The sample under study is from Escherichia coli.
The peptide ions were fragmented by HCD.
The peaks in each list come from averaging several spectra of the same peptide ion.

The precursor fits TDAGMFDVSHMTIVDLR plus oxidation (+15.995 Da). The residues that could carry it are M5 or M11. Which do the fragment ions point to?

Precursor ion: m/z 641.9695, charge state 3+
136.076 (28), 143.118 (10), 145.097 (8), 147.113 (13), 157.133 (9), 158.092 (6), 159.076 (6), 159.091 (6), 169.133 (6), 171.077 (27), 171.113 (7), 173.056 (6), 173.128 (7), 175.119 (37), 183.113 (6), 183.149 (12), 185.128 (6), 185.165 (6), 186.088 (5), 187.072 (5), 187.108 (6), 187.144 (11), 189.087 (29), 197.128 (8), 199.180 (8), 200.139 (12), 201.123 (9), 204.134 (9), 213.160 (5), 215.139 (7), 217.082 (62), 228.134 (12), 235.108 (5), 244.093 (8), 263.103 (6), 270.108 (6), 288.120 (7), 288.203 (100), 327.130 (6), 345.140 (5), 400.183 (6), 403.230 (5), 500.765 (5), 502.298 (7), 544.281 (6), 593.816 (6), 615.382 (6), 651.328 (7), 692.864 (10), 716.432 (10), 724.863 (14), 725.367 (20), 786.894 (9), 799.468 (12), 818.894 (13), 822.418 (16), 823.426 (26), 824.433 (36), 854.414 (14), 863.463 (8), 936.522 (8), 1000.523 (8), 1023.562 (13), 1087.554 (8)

For y12++ at 724.863, y8+ at 1000.523 and y9+ at 1087.554, M11 gives a match and placement on M5 gives none. The modification resides on M11; written in full, TDAGMFDVSHM[Oxidation]TIVDLR.

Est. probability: 0.99
Peak identities: 288.203: y2+ | 217.082: b2+ | 175.119: y1+ | 189.087: a2+ | 725.367: y12++ M+1 | 822.418: y15-CH4SO++ | 854.414: y15++ | 724.863: y12++ | 818.894: y14++ | 1023.562: y9-CH4SO+ | 799.468: y7-CH4SO+ | 187.144: internal-TI-CO | 692.864: y12-CH4SO++ | 716.432: y6+ | 786.894: y14-CH4SO++ | 197.128: internal-TI-H2O | 1000.523: y8+ | 1087.554: y9+ | 863.463: y7+ | 244.093: internal-DAG | 936.522: y8-CH4SO+ | 651.328: y11++ | 288.120: b3+ | 215.139: internal-TI | 502.298: y4+ | 185.165: internal-IV-CO | 187.108: internal-VS | 327.130: b4-H2O+ | 270.108: b3-H2O+ | 158.092: y1-NH3+ | 263.103: internal-FD | 593.816: y10++ | 159.076: internal-DA-CO | 544.281: y9++ | 615.382: y5+ | 213.160: internal-IV | 500.765: y8++ | 345.140: b4+ | 403.230: y3+ | 187.072: internal-DA | 235.108: internal-FD-CO